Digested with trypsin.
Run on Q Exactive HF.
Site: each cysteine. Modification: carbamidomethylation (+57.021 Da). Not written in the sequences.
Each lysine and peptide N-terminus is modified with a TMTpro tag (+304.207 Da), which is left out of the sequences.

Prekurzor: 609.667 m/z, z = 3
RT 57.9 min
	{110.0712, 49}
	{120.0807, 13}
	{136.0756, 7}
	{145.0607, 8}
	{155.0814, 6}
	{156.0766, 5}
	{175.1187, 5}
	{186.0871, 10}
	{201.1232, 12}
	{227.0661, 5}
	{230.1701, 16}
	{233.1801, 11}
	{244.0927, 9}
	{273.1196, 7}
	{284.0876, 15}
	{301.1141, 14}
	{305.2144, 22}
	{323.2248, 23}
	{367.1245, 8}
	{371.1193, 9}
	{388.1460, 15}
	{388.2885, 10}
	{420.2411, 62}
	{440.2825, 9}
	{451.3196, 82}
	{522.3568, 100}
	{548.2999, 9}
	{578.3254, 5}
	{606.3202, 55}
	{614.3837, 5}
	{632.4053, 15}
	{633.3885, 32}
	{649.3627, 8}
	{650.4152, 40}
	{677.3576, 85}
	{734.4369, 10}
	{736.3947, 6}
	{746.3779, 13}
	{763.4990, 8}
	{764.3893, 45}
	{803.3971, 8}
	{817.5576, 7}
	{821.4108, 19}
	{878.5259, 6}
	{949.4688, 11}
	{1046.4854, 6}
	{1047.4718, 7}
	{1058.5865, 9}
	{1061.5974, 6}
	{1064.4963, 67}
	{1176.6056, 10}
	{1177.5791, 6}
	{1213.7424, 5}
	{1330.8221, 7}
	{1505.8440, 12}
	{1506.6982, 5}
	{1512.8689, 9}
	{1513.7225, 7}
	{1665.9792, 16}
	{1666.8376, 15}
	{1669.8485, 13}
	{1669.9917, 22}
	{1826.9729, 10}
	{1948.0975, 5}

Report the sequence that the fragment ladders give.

The neutral mass calculated from the precursor m/z 609.667 and charge 3+ is 1825.979 Da.

y series, read from the C-terminus, starting from water plus a proton (19.018):
y1 451.3196: +432.3018 = K(+304.21)
y2 522.3568: +71.0372 = A
y3 650.4152: +128.0584 = Q
y4 763.4990: +113.0838 = L/I
y5 878.5259: +115.0269 = D
From the last y ion to the whole peptide (MH+): 948.46 = a gap, not read here

b-ion series, N-terminus onward, starting at 1.007 (a proton):
b1 420.2411: +419.2338 = possibly D, after taking off the terminal +304.21
b2 606.3202: +186.0791 = W
b3 677.3576: +71.0374 = A
b4 764.3893: +87.0317 = S
b5 821.4108: +57.0215 = G
b6 949.4688: +128.0580 = Q
b7 1064.4963: +115.0275 = D
b8 1177.5791: +113.0828 = L/I
The last b ion falls 631.40 short of MH+ minus water, which corresponds to a gap, not read here

These steps get as far as [419.2338 Da]WASGQDLQAK, leaving the gaps open. L = Leu or Ile.

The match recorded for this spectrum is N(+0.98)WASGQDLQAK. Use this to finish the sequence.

- (+304.21)-N(+0.98): calculated 419.234, observed 419.2338
The whole peptide comes to 1825.982 Da, against 1825.979 measured.

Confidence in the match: 99%
Ions assigned:
y2: 522.3568
b3: 677.3576
y1: 451.3196
b7: 1064.4963
b1: 420.2411
b2: 606.3202
b4: 764.3893
y3: 650.4152
y3-NH3: 633.3885
tag ion: 305.2144
b5: 821.4108
y3-H2O: 632.4053
int. SGQD: 388.1460
int. GQD: 301.1141
b4-H2O: 746.3779
b6: 949.4688
int. GQ: 186.0871
int. QD: 244.0927
b5-H2O: 803.3971
a3: 649.3627
y4: 763.4990
int. SG: 145.0607
int. SGQ: 273.1196
b7-NH3: 1047.4718
b7-H2O: 1046.4854
b8: 1177.5791
y5: 878.5259
a4: 736.3947
a2: 578.3254